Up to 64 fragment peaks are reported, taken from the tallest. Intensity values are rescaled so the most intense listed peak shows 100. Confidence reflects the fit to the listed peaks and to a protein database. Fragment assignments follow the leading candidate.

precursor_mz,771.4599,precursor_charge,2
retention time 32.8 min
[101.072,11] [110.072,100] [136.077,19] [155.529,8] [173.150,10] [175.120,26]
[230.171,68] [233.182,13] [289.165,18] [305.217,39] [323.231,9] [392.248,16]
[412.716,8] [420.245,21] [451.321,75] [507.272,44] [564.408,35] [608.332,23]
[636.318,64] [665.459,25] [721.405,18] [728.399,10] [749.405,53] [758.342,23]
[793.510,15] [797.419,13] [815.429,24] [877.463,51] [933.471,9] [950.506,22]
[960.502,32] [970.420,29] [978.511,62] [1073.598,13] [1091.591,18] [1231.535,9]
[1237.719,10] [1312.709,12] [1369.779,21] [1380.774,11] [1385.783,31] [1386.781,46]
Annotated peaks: y1 (451.321), b3 (636.318), b6 (978.511), b4 (749.405), b5 (877.463), b2 (507.272), intact tag (305.217), y2 (564.408), b6-H2O (960.502), y3 (665.459), a4 (721.405), b7 (1091.591), b1 (392.248), y4 (793.510), immonium Q (101.072)
Possible peptides:
* [TMTpro]-SDELQTIK[TMTpro], near certain
PTMs: a TMTpro tag on the N-terminus and a TMTpro tag on K8; Monoisotopic mass: 1540.8958 Da; Precursor mass error: +6.1 ppm; Cleavages seen: 7 of 7; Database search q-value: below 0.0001; Protein match: RNA-binding Raly-like protein (Ralyl, Q8BTF8)

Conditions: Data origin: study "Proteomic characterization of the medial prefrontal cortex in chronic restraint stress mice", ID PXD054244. The sample derives from Mus musculus. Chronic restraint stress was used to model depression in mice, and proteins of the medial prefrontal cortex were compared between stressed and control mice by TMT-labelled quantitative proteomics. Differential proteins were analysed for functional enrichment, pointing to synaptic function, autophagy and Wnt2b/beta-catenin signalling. Sample details: material: medial prefrontal cortex. Proteins were subjected to digestion with trypsin. The instrument in this experiment was Orbitrap Fusion Lumos.